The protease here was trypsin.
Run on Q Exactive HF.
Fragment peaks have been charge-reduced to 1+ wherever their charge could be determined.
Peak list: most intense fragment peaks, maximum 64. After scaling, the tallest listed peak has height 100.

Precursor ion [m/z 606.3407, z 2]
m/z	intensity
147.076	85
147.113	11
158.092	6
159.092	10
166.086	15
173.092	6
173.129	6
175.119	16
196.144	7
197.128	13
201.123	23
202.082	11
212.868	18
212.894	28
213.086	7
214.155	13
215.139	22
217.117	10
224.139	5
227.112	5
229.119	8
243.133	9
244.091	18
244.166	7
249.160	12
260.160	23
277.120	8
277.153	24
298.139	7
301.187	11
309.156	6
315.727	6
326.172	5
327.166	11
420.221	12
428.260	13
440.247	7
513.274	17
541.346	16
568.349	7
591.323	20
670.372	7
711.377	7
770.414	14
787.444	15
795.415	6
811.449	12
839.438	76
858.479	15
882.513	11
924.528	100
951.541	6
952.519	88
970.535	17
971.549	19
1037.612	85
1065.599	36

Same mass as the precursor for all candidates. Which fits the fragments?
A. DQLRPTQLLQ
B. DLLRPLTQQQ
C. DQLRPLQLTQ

DQLRPTQLLQ, option A. Ion matches (b and y): 10 for A, 3 for B and 5 for C.

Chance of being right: 0.99
Identified fragments: y1 147.076 | y2-NH3 243.133 | b2 244.091 | y2 260.160 | internal PTQ-H2O 309.156 | internal PTQ 327.166 | b7^2 420.221 | y7^2 428.260 | internal PTQL 440.247 | b4 513.274 | b6 711.377 | b7 839.438 | a8 924.528 | b8 952.519 | a9 1037.612 | b9 1065.599